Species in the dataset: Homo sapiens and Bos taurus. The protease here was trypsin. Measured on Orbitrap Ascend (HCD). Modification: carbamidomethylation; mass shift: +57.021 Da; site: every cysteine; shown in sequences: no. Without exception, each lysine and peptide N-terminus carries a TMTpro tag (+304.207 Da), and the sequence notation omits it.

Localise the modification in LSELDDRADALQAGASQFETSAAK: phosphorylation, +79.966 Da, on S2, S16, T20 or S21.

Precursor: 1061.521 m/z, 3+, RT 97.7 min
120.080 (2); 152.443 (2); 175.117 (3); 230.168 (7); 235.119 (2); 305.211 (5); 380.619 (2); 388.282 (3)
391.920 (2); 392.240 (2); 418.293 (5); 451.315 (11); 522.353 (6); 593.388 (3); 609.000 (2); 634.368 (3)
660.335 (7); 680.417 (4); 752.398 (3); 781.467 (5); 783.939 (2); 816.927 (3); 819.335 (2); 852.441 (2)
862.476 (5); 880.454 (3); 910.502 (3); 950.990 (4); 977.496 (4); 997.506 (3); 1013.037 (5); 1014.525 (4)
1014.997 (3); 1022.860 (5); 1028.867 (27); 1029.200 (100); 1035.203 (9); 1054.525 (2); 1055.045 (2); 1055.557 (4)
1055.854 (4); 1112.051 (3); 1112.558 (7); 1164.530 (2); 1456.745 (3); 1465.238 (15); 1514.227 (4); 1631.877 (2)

When tested against y5 at 781.467 and y6 at 910.502, the placement at S16 holds and the placement at T20 does not. Evidence: y4 at 680.417, y5 at 781.467 and y6 at 910.502. Fits S16. Does not fit S21. Fits S16, not S2: b9++ at 660.335, b5 at 862.476 and b6 at 977.496. The site turns out to be S16: LSELDDRADALQAGAS(ph)QFETSAAK.

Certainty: very strong
Peaks accounted for:
1028.87	parent-H3PO4+++
451.32	y1
1112.56	y19-H3PO4++ isotope
660.34	b9++
522.35	y2
305.21	intact tag
418.29	b1
862.48	b5
781.47	y5
977.50	b6
1055.85	parent-NH3+++
680.42	y4
1112.05	y19-H3PO4++
634.37	b3
880.45	b14++
910.50	y6
752.40	b11++
593.39	y3
120.08	imm(F)